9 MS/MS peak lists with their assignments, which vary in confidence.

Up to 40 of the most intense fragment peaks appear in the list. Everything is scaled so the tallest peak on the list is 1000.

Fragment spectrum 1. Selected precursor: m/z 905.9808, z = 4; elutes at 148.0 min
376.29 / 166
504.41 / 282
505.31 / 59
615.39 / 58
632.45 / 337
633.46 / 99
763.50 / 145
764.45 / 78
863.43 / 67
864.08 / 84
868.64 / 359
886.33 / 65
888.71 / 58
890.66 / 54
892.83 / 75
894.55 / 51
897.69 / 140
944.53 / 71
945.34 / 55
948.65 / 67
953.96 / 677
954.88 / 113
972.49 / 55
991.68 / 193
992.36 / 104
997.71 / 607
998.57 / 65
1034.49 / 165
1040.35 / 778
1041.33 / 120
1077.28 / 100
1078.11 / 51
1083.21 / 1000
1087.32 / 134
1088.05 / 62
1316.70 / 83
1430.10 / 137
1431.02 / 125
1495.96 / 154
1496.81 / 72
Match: [TMT6plex]-FDGILGM[Oxidation]GYPHISVNNVLPVFDNLMQQK[TMT6plex] (less likely)
Interpreted peaks:
y1	376.29
y2	504.41
y3	632.45
y4	763.50
b18²⁺	1087.32
b24²⁺	1430.10
y3-NH3	615.39
y2 M+1	505.31
y3 M+1	633.46
y4 M+1	764.45

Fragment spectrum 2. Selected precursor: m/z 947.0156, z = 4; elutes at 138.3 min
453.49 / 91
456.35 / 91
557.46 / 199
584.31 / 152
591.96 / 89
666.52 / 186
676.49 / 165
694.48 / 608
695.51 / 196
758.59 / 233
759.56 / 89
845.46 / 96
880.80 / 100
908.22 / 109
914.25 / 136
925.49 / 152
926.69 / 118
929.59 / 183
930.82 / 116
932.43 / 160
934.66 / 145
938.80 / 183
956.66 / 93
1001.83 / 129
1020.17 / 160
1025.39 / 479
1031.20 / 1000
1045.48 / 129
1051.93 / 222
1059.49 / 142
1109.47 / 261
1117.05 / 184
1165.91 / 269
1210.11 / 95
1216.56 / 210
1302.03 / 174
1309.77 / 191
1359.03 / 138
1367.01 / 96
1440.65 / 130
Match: [TMT6plex]-IITHPNFN[Deamidated]GNTLDNDIM[Oxidation]LIK[TMT6plex]LSSPATLNSR (more likely than not); else [TMT6plex]-IITHPN[Deamidated]FNGNTLDNDIM[Oxidation]LIK[TMT6plex]LSSPATLNSR (less likely); else [TMT6plex]-IITHPNFNGNTLDNDIM[Oxidation]LIK[TMT6plex]LSSPATLNSR picked at isotope +1 (less likely)
Interpreted peaks, taking the likeliest candidate:
y8	845.46
y9	932.43
y10	1045.48
y17²⁺	1059.49
y18²⁺	1117.05
y22²⁺	1309.77
y24²⁺	1440.65
y26³⁺	1031.20
b2	456.35
b3	557.46
b4	694.48
b6²⁺	453.49
b8²⁺	584.31
y26-H2O³⁺	1025.39
b4-H2O	676.49
a4	666.52
y7 or y12²⁺	758.59
b4 M+1	695.51

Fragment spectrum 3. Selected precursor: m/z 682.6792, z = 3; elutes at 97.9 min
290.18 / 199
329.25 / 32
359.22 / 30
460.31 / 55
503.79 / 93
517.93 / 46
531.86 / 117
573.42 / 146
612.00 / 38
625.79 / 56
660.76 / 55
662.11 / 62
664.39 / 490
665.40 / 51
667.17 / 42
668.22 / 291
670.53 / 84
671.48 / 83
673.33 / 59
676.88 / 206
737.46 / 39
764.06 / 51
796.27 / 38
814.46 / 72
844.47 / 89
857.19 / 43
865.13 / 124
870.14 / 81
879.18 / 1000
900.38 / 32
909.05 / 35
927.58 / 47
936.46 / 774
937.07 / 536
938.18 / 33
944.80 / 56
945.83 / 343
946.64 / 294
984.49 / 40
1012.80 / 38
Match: [TMT6plex]-ETIPLQESTLYTEDR with a sodium ion in place of a proton (+21.982 Da) (unlocalised) (highly likely)
Interpreted peaks:
y2	290.18
y6	796.27
y8	984.49
y12²⁺	737.46
y14²⁺	844.47
b1	359.22
b2	460.31
b3	573.42
b4	670.53
b7²⁺	531.86
b9²⁺	625.79
b11²⁺	764.06
b12²⁺	814.46
b13²⁺	879.18
b14²⁺	936.46
b13-H2O²⁺	870.14
b14-H2O²⁺	927.58
p-H2O³⁺	676.88

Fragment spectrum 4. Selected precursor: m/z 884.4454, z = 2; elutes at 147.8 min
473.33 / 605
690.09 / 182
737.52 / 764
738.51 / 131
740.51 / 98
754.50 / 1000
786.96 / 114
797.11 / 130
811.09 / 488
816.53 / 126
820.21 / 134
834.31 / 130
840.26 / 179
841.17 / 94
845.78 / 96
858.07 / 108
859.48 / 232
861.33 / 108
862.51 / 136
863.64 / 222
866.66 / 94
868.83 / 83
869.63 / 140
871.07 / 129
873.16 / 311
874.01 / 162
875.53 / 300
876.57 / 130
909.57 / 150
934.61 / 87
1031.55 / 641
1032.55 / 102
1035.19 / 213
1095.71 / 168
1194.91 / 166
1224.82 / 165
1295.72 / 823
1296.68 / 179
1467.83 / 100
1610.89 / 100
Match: [TMT6plex]-AGDTVGEGDLLVELE and a sodium ion in place of a proton (+21.982 Da), position not fixed by the fragments (less likely)
Interpreted peaks:
y6	737.52
y8	909.57
y10	1095.71
y12	1295.72
b3	473.33
b7	859.48
b9	1031.55
y14 or b13-H2O	1467.83
p-H2O²⁺	875.53
y6 M+1	738.51
b9 M+1	1032.55
y12 M+1	1296.68

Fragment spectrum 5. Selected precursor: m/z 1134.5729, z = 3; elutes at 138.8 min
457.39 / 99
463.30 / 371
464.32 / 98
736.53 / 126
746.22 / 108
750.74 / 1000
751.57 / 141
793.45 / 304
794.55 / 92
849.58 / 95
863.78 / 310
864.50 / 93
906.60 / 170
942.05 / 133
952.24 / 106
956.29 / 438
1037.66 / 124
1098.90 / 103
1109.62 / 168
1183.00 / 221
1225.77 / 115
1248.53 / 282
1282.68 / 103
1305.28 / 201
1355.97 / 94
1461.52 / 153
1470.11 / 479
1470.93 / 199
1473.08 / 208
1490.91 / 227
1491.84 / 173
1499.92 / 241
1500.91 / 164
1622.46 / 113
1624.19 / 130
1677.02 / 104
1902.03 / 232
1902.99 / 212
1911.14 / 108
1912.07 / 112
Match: [TMT6plex]-NIFSFYLNRDPEGQ[Deamidated]PGGELMLGGTDSK[TMT6plex] (about even); else [TMT6plex]-NIFSFYLN[Deamidated]RDPEGQPGGELMLGGTDSK[TMT6plex] (less likely)
The site of the modification is ambiguous.
Interpreted peaks, taking the likeliest candidate:
y2	463.30
y5	736.53
y6	793.45
y7	906.60
y8	1037.66
y13	1490.91
y13²⁺	746.22
y15	1677.02
y17²⁺	952.24
y22²⁺	1282.68
b2	457.39
b10	1499.92
b10²⁺	750.74
b12²⁺	863.78
b14²⁺	956.29
b19²⁺	1183.00
b20²⁺	1248.53
b21²⁺	1305.28
b25²⁺	1470.11
b25-H2O²⁺	1461.52
y2 M+1	464.32
y6 M+1	794.55
y13 M+1	1491.84
b10 M+1	1500.91

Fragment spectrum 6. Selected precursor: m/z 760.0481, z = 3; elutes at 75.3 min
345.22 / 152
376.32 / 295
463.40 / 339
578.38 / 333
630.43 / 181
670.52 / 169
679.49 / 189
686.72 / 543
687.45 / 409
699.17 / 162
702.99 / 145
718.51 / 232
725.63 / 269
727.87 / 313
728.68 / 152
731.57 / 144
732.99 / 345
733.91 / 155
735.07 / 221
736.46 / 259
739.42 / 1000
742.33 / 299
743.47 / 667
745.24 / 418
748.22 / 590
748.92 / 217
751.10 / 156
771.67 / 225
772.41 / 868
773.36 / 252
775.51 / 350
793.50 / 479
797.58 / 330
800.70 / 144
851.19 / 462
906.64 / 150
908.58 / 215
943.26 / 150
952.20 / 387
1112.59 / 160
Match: [TMT6plex]-DPEGQP[Oxidation]GGELM[Oxidation]LGGTDSK[TMT6plex] (about even); else [TMT6plex]-DP[Oxidation]EGQPGGELM[Oxidation]LGGTDSK[TMT6plex] (less likely); else [TMT6plex]-DP[Oxidation]EGQP[Oxidation]GGELMLGGTDSK[TMT6plex] (less likely)
The site of the modification is ambiguous.
Interpreted peaks, taking the likeliest candidate:
y1	376.32
y2	463.40
y3	578.38
y4	679.49
y5	736.46
y6	793.50
y7	906.64
b1	345.22
b9	1112.59
b11²⁺	686.72
b12²⁺	743.47
b14²⁺	800.70
b15²⁺	851.19
b16²⁺	908.58
b17²⁺	952.20
y5-H2O	718.51
y6-H2O	775.51
b5-NH3	739.42
b17-H2O²⁺	943.26

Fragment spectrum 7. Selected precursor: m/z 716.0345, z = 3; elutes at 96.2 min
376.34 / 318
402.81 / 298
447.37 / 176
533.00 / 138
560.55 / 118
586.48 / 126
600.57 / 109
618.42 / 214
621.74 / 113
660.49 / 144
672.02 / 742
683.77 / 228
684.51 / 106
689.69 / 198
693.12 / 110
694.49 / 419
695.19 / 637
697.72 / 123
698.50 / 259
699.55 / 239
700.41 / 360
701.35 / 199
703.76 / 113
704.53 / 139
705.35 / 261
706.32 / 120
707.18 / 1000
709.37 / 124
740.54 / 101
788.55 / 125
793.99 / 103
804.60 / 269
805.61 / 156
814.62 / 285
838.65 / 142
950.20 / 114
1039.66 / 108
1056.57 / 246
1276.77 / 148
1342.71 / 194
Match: [TMT6plex]-Q[Ammonia-loss]GDEVSVHYDPM[Oxidation]IAK[TMT6plex] (about even); else [TMT6plex]-Q[Ammonia-loss]GDEVSVHYDP[Oxidation]MIAK[TMT6plex] (less likely)
The site of the modification is ambiguous.
Interpreted peaks, taking the likeliest candidate:
y1	376.34
y2	447.37
y3	560.55
y5	804.60
y5²⁺	402.81
y10²⁺	703.76
b10	1342.71
b10²⁺	672.02
b12²⁺	793.99
y10-H2O²⁺	694.49
b8²⁺ or y7-H2O²⁺	533.00
y5 M+1	805.61

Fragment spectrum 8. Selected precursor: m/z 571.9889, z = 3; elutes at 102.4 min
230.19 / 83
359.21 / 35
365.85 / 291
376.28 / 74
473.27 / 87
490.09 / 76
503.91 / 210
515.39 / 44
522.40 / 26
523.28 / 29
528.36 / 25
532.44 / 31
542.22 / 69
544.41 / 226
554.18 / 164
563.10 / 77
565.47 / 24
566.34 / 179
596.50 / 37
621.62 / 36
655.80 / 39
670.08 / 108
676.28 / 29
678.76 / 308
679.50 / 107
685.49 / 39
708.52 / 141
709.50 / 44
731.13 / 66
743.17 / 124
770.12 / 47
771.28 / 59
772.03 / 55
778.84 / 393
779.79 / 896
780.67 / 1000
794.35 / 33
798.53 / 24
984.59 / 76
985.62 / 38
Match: [TMT6plex]-ENVLIGEGAGFK[TMT6plex], carrying a sodium ion in place of a proton (+21.982 Da) at an undetermined site (highly likely)
Interpreted peaks:
y1	376.28
y5	708.52
y8²⁺	515.39
y10²⁺	621.62
y11²⁺	678.76
b2	473.27
b4	685.49
b5	798.53
b7²⁺	503.91
b8²⁺	532.44
b10²⁺	596.50
b11²⁺	670.08
b3-H2O	554.18
b5-H2O	780.67
a3	544.41
p-H2O³⁺	566.34
y5 M+1	709.50

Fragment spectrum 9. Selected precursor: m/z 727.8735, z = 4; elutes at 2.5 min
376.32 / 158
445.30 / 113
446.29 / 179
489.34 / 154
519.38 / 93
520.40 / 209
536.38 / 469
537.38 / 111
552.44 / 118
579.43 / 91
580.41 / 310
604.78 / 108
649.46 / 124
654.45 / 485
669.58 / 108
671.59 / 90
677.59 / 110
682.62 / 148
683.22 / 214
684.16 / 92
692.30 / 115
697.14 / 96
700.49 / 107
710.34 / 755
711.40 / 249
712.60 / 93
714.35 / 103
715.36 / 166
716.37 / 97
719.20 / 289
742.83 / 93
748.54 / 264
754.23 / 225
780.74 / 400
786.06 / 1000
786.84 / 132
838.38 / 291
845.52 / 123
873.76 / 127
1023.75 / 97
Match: [TMT6plex]-AYWQVHM[Oxidation]DQLEVGNELTLC[Carbamidomethyl]K[TMT6plex] (less likely); else [TMT6plex]-AYW[Oxidation]QVHMDQLEVGNELTLC[Carbamidomethyl]K[TMT6plex] (less likely)
The site of the modification is ambiguous.
Interpreted peaks, taking the likeliest candidate:
y1	376.32
y2	536.38
y3	649.46
b12²⁺	873.76
b15²⁺	1023.75
y2-NH3	519.38
y5-H2O	845.52
b2-H2O	446.29
y2 M+1	537.38

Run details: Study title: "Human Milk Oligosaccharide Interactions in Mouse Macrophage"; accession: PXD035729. Sampled organism(s): Mus musculus. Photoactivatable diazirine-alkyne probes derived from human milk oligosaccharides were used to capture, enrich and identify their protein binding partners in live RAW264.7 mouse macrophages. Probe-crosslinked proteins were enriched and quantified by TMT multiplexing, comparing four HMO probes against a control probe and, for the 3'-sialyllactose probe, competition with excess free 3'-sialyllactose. Sample conditions: strain: RAW 264.7; material: macrophage cells; extract: streptavidin enrichment of probe-crosslinked proteins. Proteins were cut into peptides with trypsin. The technique used to fragment the peptides was CID. MS2 resolution: low (0.5 m/z tolerance).